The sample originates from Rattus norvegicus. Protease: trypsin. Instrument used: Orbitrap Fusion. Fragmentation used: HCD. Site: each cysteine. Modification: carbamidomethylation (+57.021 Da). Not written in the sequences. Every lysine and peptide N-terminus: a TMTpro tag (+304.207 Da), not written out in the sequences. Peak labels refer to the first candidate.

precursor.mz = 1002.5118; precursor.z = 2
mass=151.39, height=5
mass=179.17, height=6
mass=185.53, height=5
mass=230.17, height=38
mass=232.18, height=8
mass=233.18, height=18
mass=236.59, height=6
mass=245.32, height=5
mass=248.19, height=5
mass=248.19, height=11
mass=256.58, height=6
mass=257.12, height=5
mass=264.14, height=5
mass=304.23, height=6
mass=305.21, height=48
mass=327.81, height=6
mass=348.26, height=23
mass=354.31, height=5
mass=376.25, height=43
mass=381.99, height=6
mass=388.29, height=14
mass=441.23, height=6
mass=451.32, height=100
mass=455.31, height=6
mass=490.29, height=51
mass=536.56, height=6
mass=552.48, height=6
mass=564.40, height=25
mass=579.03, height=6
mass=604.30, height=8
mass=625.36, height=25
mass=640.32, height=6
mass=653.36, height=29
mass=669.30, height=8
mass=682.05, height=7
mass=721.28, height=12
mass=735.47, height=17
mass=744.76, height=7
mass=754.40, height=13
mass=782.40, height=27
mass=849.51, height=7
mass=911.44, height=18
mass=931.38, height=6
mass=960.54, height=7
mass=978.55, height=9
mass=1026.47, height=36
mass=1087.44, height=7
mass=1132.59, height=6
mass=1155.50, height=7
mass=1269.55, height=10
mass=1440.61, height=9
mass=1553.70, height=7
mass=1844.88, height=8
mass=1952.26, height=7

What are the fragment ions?
451.32 is y1 | 490.29 is b2 | 305.21 is whole tag | 376.25 is b1 | 1026.47 is b6 | 653.36 is b3 | 782.40 is b4 | 564.40 is y2 | 625.36 is a3 | 348.26 is a1 | 911.44 is b5 | 735.47 is y4 | 754.40 is a4 | 1269.55 is b8 | 978.55 is y6 | 1440.61 is b10 | 960.54 is y6-H2O | 1155.50 is b7 | 849.51 is y5 | 1553.70 is b11

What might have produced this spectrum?
1) ANYEEDENGNIK - 0.99

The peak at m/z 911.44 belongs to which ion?
That's b5 at m/z 911.44, in other words the first 5 residues (ANYEE), charge 1+.

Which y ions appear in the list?
y1, y2, y4, y5 and y6.

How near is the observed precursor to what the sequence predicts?
theoretical_mz=1002.5119; error=-0.1 ppm.

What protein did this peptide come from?
M phase phosphoprotein 6 (Mphosph6, M0RDX0), residues 141 to 152.